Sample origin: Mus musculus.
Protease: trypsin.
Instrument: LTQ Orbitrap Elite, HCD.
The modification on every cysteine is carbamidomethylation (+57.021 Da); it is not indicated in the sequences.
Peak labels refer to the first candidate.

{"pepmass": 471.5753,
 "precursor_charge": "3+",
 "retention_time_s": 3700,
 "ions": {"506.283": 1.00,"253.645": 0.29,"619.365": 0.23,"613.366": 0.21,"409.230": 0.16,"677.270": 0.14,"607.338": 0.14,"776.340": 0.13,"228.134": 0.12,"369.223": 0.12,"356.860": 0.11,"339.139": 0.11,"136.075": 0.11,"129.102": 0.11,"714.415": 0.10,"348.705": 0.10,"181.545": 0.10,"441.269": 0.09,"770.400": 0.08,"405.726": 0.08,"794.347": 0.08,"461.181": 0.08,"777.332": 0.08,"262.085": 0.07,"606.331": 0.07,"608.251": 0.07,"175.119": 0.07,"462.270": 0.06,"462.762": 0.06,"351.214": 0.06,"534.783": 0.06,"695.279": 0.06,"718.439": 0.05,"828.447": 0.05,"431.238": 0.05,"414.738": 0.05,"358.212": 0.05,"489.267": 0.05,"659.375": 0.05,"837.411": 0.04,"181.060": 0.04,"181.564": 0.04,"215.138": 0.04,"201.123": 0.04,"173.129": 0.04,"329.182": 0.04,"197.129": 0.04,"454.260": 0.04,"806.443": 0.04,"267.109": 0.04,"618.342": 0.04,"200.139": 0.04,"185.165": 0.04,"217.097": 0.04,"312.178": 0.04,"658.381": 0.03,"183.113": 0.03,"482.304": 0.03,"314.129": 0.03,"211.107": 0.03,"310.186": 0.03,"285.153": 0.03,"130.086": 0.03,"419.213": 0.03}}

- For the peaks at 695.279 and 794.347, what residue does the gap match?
  Subtraction gives 99.068, which matches the residue mass of valine (V) (99.068).

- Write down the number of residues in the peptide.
  Its length is 12 residues.

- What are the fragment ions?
  y2 +RH at 312.178 | y3 +P at 409.230 | y4 +P at 506.283 | y4++ at 253.645 | y5 +L at 619.365 | y5++ at 310.186 | y6 +V at 718.439 | b2 +NM[Oxidation] at 262.085 | b4 +AQ at 461.181 | b5 +F at 608.251 | b6 +S at 695.279 | b7 +V at 794.347 | b6-H2O at 677.270 | b7-H2O at 776.340 | int PPR at 351.214

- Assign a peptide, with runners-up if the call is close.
  NM[Oxidation]AQFSVLPPRH - firm

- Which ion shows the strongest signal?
  m/z 506.283: y4, the last 4 residues (PPRH), charge 1+.

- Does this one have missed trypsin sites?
  1, located after R11.